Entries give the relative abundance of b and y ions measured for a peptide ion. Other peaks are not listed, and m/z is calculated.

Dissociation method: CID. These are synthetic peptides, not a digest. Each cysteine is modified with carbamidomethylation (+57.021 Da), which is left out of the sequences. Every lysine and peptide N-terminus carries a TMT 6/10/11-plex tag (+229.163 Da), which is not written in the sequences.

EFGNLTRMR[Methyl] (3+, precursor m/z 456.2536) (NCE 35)
160.59 10 y2++
189.13 440 y1+
238.64 20 y3++
289.17 120 y4++
320.18 270 y2+
345.71 140 y5++
359.21 440 b1+
402.73 180 y6++
431.24 599 y7++
476.28 90 y3+
504.77 589 y8++
506.28 390 b2+
524.29 699 b7++
563.30 440 b3+
577.32 130 y4+
589.81 769 b8++
677.35 999 b4+
690.41 20 y5+
790.43 170 b5+
891.48 90 b6+

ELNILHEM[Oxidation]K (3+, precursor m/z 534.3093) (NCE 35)
376.28 166 y1+
395.21 624 y4++
451.75 83 y5++
475.29 541 b6++
523.31 291 y2+
539.81 250 b7++
586.34 250 b3+
613.33 125 b8++
621.86 125 y8++
652.35 458 y3+
699.42 624 b4+
789.41 250 y4+
812.51 999 b5+

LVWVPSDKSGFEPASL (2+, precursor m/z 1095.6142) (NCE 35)
343.25 285 b1+
387.22 29 y4+
442.32 285 b2+
628.40 528 b3+
640.34 14 y10++
683.86 43 y11++
692.42 43 b8++
727.47 614 b4+
732.38 29 y12++
735.94 43 b9++
764.45 57 b10++
781.92 71 y13++
824.52 57 b5+
837.98 228 b11++
874.96 29 y14++
902.51 999 b12++
911.56 14 b6+
924.49 29 y15++
951.03 100 b13++
986.55 271 b14++
1026.58 285 b7+
1030.07 400 b15++
1164.65 342 y9+
1279.67 29 y10+
1366.71 14 y11+
1383.84 14 b8+
1463.76 771 y12+
1470.87 29 b9+
1562.83 128 y13+
1674.96 29 b11+
1748.91 86 y14+
1804.00 43 b12+
1847.97 43 y15+

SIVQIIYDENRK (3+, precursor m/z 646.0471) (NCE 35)
317.20 90 b1+
323.71 330 y3++
376.28 200 y1+
388.23 609 y4++
430.29 160 b2+
445.75 50 y5++
527.28 50 y6++
529.35 160 b3+
532.38 20 y2+
583.82 80 y7++
657.41 310 b4+
704.39 100 y9++
753.93 190 y10++
770.50 330 b5+
775.46 60 y4+
780.93 120 b11++
810.47 190 y11++
883.58 210 b6+
890.49 999 y5+
1046.64 50 b7+
1053.55 90 y6+
1161.67 310 b8+
1166.64 60 y7+
1279.72 30 y8+
1290.71 90 b9+
1407.78 20 y9+

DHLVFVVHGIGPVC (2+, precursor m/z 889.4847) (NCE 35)
278.12 10 y2+
345.20 160 b1+
375.17 70 y3+
432.19 170 y4+
482.26 100 b2+
520.31 50 b7++
545.28 50 y5+
588.84 160 b8++
595.34 180 b3+
602.30 200 y6+
617.35 739 b9++
673.89 370 b10++
694.41 350 b4+
702.40 470 b11++
717.39 20 y13++
739.36 370 y7+
750.93 120 b12++
800.46 999 b13++
838.42 190 y8+
841.48 340 b5+
937.49 70 y9+
940.55 509 b6+
1039.61 769 b7+
1084.56 160 y10+
1176.67 360 b8+
1183.63 90 y11+
1233.69 130 b9+
1296.71 40 y12+
1346.78 250 b10+
1403.80 90 b11+
1433.77 130 y13+

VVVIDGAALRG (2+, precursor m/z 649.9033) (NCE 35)
329.24 190 b1+
330.18 30 y7++
416.26 10 y4+
428.31 170 b2+
487.30 10 y5+
527.38 190 b3+
544.32 999 y6+
612.39 190 b10++
640.46 80 b4+
659.35 40 y7+
755.49 779 b5+
772.43 100 y8+
812.51 40 b6+
871.50 150 y9+
883.55 60 b7+
954.58 90 b8+
970.57 280 y10+
1067.67 20 b9+